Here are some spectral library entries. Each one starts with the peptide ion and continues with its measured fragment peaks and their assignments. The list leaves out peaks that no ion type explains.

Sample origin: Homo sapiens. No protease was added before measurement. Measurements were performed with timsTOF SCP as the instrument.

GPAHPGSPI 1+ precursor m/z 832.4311
229.155 : 77 (y2)
242.118 : 21 (int(PGS))
316.187 : 57 (y3)
335.184 : 267 (a4)
363.180 : 784 (b4)
379.177 : 50 (int(HPGS))
452.253 : 111 (y5-H2O)
460.237 : 134 (int(PAHPG))
470.261 : 995 (y5)
517.256 : 131 (b6)
576.287 : 62 (a7)
586.273 : 194 (b7-H2O)
589.307 : 56 (y6-H2O)
604.284 : 999 (b7)
607.318 : 414 (y6)
678.357 : 95 (y7)
How sure: 0.99